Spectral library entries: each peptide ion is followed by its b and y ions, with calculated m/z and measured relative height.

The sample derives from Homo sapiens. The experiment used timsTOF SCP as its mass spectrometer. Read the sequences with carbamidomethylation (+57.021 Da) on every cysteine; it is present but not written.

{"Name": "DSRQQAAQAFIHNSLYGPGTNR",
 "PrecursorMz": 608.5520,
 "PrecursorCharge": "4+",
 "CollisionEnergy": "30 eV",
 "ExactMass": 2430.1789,
 "mass": [272.646,301.156,343.664,359.167,382.688,390.210,443.212,447.231,478.731,487.226,544.284,601.305,608.297,615.284,664.839,677.337,686.322,734.358,738.373,757.359,764.369,773.892,777.874,834.416,837.921,873.440,885.417,915.948,944.458,964.485,972.987,1078.528,1216.607],
 "height": [5019,4201,5136,1712,5175,2878,2607,5639,3774,3269,9999,4670,2763,1050,3696,4707,4047,3579,5214,4008,1789,3152,7079,5058,2529,3386,2490,3501,2802,4008,1867,2839,2101],
 "ann": ["y5^2+","y6^2+","b6^2+","b3","y7^2+","y3","b8^2+","y4","b9^2+","b4","y5","y6","y11^2+","b5","y12^2+","b12^2+","b6","b13^2+","y13^2+","b7","y7","y14^2+","b14^2+","b15^2+","y15^2+","y16^2+","b8","b16^2+","b17^2+","y9","y18^2+","y10","b11"]}

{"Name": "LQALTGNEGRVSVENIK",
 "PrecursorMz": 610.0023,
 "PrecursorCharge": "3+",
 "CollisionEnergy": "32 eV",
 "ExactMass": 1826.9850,
 "mass": [242.150,260.197,313.187,374.240,426.271,501.291,503.282,565.812,584.340,602.351,622.833,651.344,689.383,701.868,758.410,784.905,788.451,793.928,841.447,857.958,1001.574,1130.616,1402.729],
 "height": [2522,700,9945,4538,3137,2129,3474,252,1597,2717,2549,4033,1316,5043,2436,1261,897,9999,1289,2269,1625,1597,2157],
 "ann": ["b2","y2","b3","y3","b4","y9^2+","y4","y10^2+","b6","y5","y11^2+","y12^2+","y6","y13^2+","y14^2+","b15^2+","y7","y15^2+","b16^2+","y16^2+","y9","y10","y13"]}

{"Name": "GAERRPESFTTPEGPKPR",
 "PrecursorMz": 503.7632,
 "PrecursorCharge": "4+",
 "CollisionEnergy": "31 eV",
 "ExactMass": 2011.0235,
 "mass": [249.163,272.172,277.674,285.659,390.722,398.707,400.267,414.210,441.246,442.223,497.319,515.757,554.341,566.281,570.311,616.805,683.383,729.852,758.363,780.436,881.484],
 "height": [3305,4519,2810,3581,2837,3857,4050,2314,2231,3554,2396,3911,6581,2452,2148,9999,2176,3086,2837,4628,1295],
 "ann": ["y4^2+","y2","y5^2+","b5^2+","y7^2+","b7^2+","y3","b4","y8^2+","b8^2+","y4","b9^2+","y5","b10^2+","b5","b11^2+","y6","b13^2+","b14^2+","y7","y8"]}

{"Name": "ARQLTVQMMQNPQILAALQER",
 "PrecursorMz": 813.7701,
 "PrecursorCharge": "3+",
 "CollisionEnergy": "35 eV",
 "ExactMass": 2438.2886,
 "mass": [432.220,464.755,530.276,545.304,569.833,570.336,616.341,651.326,669.404,687.378,763.882,797.463,800.462,821.924,876.966,913.547,1059.544,1138.658,1252.701],
 "height": [4108,9999,8295,4340,9843,5424,5195,8446,7904,8759,9921,3877,3567,7441,4882,6742,4882,5346,5039],
 "ann": ["y3","b8^2+","b9^2+","y4","y10^2+","b5","y5","b11^2+","b6","y6","b13^2+","b7","y7","y14^2+","b15^2+","y8","b9","y10","y11"]}

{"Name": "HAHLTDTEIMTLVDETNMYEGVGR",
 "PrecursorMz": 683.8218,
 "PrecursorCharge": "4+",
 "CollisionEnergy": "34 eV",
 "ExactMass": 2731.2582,
 "mass": [346.162,388.230,453.209,459.246,463.213,509.751,517.273,560.294,575.271,625.795,675.321,680.336,682.337,685.306,731.872,776.369,789.385,792.372,811.377,853.906,904.430,905.411,925.420,1018.495,1026.467,1026.972,1149.536,1250.583,1270.537],
 "height": [5112,5493,2912,5385,6264,8788,9008,3681,5000,4450,5659,9999,3132,6430,4834,2966,2032,6430,5000,4834,494,3242,3186,5493,2087,2693,3571,604,2746],
 "ann": ["b3","y4","b8^2+","b4","y8^2+","b9^2+","y5","b5","b10^2+","b11^2+","b6","y6","b12^2+","y12^2+","b13^2+","b7","b14^2+","y14^2+","y7","b15^2+","b16^2+","b8","y8","b9","y9","b18^2+","b10","b11","y11"]}

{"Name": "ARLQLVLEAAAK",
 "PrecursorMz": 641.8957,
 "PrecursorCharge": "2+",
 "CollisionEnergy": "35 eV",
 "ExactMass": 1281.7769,
 "mass": [360.224,469.288,489.267,582.372,681.441,701.419,794.525,814.503,923.567,994.604],
 "height": [6205,3794,3017,7499,7328,7758,5605,5258,4223,9999],
 "ann": ["y4","b4","y5","b5","b6","y7","b7","y8","b8","b9"]}

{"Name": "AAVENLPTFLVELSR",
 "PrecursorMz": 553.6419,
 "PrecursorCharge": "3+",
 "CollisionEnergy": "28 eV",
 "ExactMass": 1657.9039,
 "mass": [242.150,302.177,375.235,432.253,485.235,504.278,531.303,598.320,603.346,716.430,796.420,863.499,943.488,964.546,1056.572,1061.599,1284.683],
 "height": [7841,8202,9999,5971,6689,6113,9784,8847,9350,5180,5756,7192,3166,7480,4389,1942,5322],
 "ann": ["b3","y5^2+","y3","y7^2+","b5","y4","y9^2+","b6","y5","y6","b8","y7","b9","y8","b10","y9","b12"]}

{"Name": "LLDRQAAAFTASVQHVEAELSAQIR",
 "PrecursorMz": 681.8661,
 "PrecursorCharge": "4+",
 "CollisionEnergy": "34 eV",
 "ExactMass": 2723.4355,
 "mass": [544.298,574.331,626.836,740.399,768.436,816.457,819.434,839.473,869.958,887.495,943.492,986.542],
 "height": [9999,6391,8686,6801,8197,1639,5082,4672,8525,5820,5903,7377],
 "ann": ["b10^2+","y5","y11^2+","y13^2+","b7","y7","y15^2+","b8","y16^2+","y8","y17^2+","b9"]}

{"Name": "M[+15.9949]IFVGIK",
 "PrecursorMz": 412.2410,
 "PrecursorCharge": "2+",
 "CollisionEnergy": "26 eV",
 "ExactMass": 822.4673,
 "mass": [317.218,408.195,416.287,563.355,564.285,676.439],
 "height": [9999,9213,6498,9926,3857,4929],
 "ann": ["y3","b3","y4","y5","b5","y6"]}

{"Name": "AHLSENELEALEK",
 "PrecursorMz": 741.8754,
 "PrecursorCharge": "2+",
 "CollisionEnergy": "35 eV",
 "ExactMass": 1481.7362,
 "mass": [276.155,322.187,389.239,409.219,460.277,538.262,589.319,702.403,781.348,945.489,1023.474,1074.531,1161.563],
 "height": [9999,9999,8256,8559,7421,7197,6513,5532,6210,2878,1439,2348,6362],
 "ann": ["y2","b3","y3","b4","y4","b5","y5","y6","b7","y8","b9","y9","y10"]}

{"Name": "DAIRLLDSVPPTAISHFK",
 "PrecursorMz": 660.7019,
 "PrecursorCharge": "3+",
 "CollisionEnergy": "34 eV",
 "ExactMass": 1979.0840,
 "mass": [294.181,341.716,399.229,431.240,442.745,450.751,456.257,492.280,499.277,518.272,569.341,631.356,682.425,702.393,797.452,803.441,884.484,897.517,900.494,983.552,997.547],
 "height": [5073,6552,5468,2661,6996,6454,4926,2710,9999,4729,4384,4138,8568,3645,3103,5170,9999,5073,7240,8276,2905],
 "ann": ["y2","b6^2+","b7^2+","y3","b8^2+","y8^2+","b4","b9^2+","y9^2+","y4","b5","y5","b6","y6","b7","y7","b8","y16^2+","y8","b9","y9"]}

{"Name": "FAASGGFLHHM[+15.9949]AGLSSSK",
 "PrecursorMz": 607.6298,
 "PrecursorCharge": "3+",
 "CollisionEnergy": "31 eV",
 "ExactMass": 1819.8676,
 "mass": [290.150,321.177,408.209,491.225,521.293,535.756,638.293,649.352,650.798,694.343,722.854,766.370,794.372,801.888,837.407,837.888],
 "height": [4697,4089,3757,2154,4917,4697,3205,1658,3481,6020,6244,6962,3535,9999,4973,2761],
 "ann": ["b3","y3","y4","b6","y5","y10^2+","b7","y7","b13^2+","y13^2+","y14^2+","y15^2+","b16^2+","y16^2+","y17^2+","b17^2+"]}